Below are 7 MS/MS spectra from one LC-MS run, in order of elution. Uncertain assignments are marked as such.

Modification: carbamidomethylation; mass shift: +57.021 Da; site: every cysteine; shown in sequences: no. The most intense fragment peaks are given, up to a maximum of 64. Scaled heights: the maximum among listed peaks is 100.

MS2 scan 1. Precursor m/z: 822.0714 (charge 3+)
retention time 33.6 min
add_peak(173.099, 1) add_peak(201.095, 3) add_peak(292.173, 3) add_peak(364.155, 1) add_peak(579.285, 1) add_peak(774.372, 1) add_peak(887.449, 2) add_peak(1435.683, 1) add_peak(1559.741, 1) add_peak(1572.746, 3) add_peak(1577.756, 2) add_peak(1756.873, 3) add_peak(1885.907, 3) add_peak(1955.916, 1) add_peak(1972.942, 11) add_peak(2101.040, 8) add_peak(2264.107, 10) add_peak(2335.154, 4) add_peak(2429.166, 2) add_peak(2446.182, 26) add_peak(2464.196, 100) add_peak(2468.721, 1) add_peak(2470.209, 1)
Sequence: EAYKSEIAHRYNDLGEEHFR, probability 99%
Modifications: none
Matched intensity: 81%
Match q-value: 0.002
Marked peaks:
m/z 2464.196: parent
m/z 1972.942: y(16)
m/z 2264.107: y(18)
m/z 2101.040: y(17)
m/z 2335.154: y(19)
m/z 1756.873: y(14)
m/z 1572.746: y(12)
m/z 1885.907: y(15)
m/z 1577.756: b(13)
m/z 887.449: y(7)
m/z 364.155: b(3)
m/z 1435.683: y(11)
m/z 579.285: b(5)
m/z 1559.741: b(13)-H2O
m/z 774.372: y(6)
m/z 1955.916: y(16)-NH3

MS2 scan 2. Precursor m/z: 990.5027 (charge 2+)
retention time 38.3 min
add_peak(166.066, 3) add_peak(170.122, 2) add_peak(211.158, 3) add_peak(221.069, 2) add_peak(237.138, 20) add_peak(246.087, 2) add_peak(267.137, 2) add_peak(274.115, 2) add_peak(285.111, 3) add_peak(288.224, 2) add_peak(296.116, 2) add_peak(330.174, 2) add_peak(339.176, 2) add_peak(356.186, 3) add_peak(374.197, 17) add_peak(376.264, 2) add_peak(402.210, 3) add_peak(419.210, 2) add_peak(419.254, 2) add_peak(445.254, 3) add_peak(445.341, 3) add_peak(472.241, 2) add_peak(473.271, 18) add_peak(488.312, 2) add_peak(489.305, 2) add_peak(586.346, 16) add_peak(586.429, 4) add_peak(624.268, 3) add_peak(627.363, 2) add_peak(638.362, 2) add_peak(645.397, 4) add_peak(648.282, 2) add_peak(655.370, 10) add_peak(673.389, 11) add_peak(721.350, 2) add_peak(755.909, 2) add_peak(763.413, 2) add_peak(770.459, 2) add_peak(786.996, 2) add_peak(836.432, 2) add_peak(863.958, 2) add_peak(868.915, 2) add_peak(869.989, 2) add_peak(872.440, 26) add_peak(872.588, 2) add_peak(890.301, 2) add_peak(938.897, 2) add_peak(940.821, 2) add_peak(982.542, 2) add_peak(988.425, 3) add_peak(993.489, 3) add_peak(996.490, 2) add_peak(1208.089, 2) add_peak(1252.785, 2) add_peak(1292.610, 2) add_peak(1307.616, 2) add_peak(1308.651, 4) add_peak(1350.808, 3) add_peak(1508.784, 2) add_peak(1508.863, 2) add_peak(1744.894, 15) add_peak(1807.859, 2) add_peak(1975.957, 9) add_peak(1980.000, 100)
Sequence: VHHVLSPEGTEACFQLR, probability 90%
Modifications: only the fixed ones
Matched intensity: 63%
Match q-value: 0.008
Marked peaks:
m/z 1980.000: parent
m/z 872.440: y(15)++
m/z 237.138: b(2)
m/z 473.271: b(4)
m/z 374.197: b(3)
m/z 586.346: b(5)
m/z 673.389: b(6)
m/z 655.370: b(6)-H2O
m/z 645.397: a(6)
m/z 356.186: b(3)-H2O
m/z 1307.616: y(11)
m/z 770.459: b(7)

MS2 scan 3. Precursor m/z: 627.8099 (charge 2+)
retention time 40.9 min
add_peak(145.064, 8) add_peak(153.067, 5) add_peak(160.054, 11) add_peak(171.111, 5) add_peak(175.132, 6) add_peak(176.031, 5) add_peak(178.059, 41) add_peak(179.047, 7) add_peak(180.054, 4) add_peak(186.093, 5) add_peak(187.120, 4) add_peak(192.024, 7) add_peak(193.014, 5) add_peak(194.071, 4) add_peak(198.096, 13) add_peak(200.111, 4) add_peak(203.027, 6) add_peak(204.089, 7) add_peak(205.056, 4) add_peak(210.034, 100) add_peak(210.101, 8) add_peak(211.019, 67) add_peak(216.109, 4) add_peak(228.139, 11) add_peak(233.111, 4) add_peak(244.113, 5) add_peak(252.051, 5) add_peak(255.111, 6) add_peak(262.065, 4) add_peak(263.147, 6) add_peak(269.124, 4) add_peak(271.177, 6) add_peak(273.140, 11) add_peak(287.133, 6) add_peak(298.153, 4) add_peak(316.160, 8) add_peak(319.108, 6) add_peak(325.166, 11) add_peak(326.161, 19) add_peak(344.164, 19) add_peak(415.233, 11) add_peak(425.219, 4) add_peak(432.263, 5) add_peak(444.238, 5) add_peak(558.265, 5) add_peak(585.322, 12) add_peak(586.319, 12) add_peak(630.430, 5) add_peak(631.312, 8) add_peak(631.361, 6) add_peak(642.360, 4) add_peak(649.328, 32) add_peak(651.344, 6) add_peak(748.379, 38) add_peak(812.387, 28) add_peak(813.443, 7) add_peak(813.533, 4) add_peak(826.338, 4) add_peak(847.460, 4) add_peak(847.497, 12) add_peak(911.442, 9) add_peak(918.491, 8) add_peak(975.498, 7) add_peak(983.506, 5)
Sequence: GSAGAVYPM(ox)VMR, probability 45%; else GSAGAVYPMVM(ox)R, probability 45%
Same sequence; the site is what is uncertain.
Marked peaks for the leading candidate:
m/z 649.328: y(5)
m/z 812.387: y(6)
m/z 344.164: b(5)
m/z 326.161: b(5)-H2O
m/z 198.096: b(3)-H2O
m/z 585.322: y(5)-CH4SO
m/z 911.442: y(7)
m/z 918.491: y(8)-CH4SO
m/z 145.064: b(2)
m/z 255.111: b(4)-H2O
m/z 847.460: y(7)-CH4SO
m/z 216.109: b(3)
m/z 425.219: b(6)-H2O

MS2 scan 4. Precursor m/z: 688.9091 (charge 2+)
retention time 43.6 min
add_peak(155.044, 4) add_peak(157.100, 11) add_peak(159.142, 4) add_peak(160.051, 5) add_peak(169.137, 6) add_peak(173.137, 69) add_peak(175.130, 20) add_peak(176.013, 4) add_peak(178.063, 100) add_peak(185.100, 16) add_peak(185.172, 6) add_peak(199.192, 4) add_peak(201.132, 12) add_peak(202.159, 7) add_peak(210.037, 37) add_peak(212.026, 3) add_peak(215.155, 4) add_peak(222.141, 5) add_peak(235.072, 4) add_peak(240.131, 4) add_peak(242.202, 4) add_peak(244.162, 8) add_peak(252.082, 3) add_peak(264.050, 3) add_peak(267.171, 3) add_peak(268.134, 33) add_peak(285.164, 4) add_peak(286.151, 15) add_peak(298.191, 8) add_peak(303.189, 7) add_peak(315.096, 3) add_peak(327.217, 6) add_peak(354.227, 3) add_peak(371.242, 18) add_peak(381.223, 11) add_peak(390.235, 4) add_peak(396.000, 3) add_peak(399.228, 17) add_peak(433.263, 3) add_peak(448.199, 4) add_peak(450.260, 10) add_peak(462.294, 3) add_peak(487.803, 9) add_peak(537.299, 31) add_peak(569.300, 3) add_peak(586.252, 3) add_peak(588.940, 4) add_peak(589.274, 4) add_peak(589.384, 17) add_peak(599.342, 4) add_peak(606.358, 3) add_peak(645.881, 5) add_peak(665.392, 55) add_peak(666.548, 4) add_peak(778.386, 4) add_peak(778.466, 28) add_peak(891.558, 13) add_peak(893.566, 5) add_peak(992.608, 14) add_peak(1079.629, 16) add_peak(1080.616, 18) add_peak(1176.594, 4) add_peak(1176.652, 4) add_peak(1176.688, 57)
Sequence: SLPSTLIKSFQR, probability 99%
Modifications: none
Matched intensity: 49%
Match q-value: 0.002
Marked peaks:
m/z 173.137: a(2)
m/z 1176.688: y(10)
m/z 665.392: y(5)
m/z 537.299: y(4)
m/z 778.466: y(6)
m/z 1080.616: y(9) iso1
m/z 399.228: int. LPST
m/z 1079.629: y(9)
m/z 286.151: y(2)-NH3
m/z 992.608: y(8)
m/z 891.558: y(7)
m/z 201.132: b(2)
m/z 381.223: y(6)-NH3++
m/z 450.260: y(3)
m/z 487.803: y(8)-H2O++
m/z 298.191: b(3)
m/z 303.189: y(2)
m/z 599.342: b(6)

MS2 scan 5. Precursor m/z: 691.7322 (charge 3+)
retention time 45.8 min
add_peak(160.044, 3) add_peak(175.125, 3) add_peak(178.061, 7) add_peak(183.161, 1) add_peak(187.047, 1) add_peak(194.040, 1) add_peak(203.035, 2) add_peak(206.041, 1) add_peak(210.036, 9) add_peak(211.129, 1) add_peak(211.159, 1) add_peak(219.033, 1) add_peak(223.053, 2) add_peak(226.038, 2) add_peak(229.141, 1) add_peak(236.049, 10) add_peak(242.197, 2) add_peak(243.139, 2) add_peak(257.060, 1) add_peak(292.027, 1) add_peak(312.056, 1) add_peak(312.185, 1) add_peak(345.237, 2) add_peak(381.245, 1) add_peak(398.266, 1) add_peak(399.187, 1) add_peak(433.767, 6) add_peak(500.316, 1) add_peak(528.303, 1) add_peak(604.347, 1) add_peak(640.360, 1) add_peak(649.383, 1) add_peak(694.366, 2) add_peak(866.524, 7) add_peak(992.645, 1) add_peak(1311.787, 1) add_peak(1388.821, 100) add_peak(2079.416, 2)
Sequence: KIPVDSPELEVPLTHSIAK, probability 60%
Marked peaks:
m/z 866.524: y(8)
m/z 433.767: y(8)++
m/z 312.185: b(6)-NH3++
m/z 640.360: b(6)
m/z 604.347: b(11)++

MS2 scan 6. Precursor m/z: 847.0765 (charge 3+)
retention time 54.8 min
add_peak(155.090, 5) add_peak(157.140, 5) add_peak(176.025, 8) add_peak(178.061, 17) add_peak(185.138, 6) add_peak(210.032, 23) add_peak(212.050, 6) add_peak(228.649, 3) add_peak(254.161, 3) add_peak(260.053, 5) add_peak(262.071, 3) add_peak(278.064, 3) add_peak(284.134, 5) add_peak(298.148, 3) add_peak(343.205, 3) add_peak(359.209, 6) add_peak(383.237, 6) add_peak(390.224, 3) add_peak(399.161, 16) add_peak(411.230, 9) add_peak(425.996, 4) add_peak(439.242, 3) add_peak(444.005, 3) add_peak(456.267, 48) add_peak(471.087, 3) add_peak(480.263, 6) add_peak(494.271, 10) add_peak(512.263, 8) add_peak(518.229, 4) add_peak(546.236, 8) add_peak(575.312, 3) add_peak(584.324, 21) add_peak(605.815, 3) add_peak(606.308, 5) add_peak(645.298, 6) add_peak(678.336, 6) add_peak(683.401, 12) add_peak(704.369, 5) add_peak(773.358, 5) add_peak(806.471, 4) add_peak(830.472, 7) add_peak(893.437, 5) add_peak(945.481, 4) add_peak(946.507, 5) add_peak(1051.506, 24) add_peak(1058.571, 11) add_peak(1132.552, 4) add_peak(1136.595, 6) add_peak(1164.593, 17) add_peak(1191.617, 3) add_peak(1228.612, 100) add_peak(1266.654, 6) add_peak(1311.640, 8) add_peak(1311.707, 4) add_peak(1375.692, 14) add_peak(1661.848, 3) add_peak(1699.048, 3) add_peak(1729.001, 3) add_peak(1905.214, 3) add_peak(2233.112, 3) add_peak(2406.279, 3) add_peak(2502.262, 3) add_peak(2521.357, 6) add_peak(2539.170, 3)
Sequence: IASFSQKCELFPGEDFVQPPSR, probability 90%
Modifications: only the fixed ones
Matched intensity: 58%
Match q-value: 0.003
Marked peaks:
m/z 1228.612: y(11)
m/z 456.267: y(4)
m/z 1051.506: b(9)
m/z 584.324: y(5)
m/z 1164.593: b(10)
m/z 399.161: int. PGED
m/z 1375.692: y(12)
m/z 683.401: y(6)
m/z 546.236: int. QKCE
m/z 1311.640: b(11)
m/z 830.472: y(7)
m/z 645.298: int. PGEDFV
m/z 1136.595: a(10)
m/z 359.209: y(3)
m/z 157.140: a(2)
m/z 284.134: int. PGE
m/z 606.308: y(11)-NH3++
m/z 945.481: y(8)
m/z 439.242: y(4)-NH3
m/z 254.161: b(3)-H2O
m/z 605.815: y(11)-H2O++

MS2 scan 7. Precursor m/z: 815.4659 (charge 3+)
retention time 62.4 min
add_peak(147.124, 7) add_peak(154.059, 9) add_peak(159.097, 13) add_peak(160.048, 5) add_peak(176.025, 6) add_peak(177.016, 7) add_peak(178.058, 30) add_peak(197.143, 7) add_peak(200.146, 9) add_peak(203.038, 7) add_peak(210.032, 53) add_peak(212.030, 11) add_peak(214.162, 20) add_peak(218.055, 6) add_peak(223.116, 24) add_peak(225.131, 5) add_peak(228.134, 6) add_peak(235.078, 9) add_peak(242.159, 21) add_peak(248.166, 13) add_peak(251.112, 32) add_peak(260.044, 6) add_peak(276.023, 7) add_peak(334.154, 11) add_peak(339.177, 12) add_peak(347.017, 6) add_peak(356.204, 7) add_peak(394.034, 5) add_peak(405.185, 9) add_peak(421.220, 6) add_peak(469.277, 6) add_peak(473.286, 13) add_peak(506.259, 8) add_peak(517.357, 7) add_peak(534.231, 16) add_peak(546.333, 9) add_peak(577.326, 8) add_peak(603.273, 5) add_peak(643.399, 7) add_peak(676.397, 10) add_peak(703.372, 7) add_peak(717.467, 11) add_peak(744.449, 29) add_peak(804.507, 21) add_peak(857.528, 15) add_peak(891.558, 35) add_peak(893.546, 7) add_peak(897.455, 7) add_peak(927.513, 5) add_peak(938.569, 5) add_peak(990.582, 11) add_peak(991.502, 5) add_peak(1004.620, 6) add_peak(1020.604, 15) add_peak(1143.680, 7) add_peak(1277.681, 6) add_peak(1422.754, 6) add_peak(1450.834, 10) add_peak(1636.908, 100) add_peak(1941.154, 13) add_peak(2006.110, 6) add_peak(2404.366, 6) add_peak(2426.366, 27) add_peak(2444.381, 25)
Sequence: QLNLKLLDNWDSLSSTVTKLR, probability 99%
Modifications: none
Matched intensity: 24%
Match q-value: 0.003
Marked peaks:
m/z 891.558: y(8)
m/z 2444.381: parent
m/z 804.507: y(7)
m/z 242.159: b(2)
m/z 214.162: a(2)
m/z 339.177: b(3)-NH3
m/z 717.467: y(6)
m/z 200.146: y(3)-NH3++
m/z 546.333: y(10)++
m/z 517.357: y(4)
m/z 356.204: b(3)
m/z 1004.620: y(9)
m/z 1422.754: b(12)-H2O
m/z 469.277: b(4)
m/z 225.131: b(2)-NH3
m/z 938.569: b(8)

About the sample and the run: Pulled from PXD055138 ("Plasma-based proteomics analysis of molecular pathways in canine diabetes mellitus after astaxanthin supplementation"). In terms of species, the sample is from Canis lupus familiaris. Label-free plasma proteomics examined how diabetes mellitus alters the canine plasma proteome and whether 90 days of daily oral astaxanthin supplementation, given alongside standard treatment, shifts it. Diabetic dogs were sampled before (day 0) and after (day 90) supplementation, and clinically healthy dogs were sampled once as controls. Plasma samples were pooled within each group before analysis. Experimental condition: material: blood plasma (pooled within group); health: diabetes mellitus; time: day 0; method: nano-LC C18, positive mode, Q-TOF compact, label-free. For digestion, trypsin was used.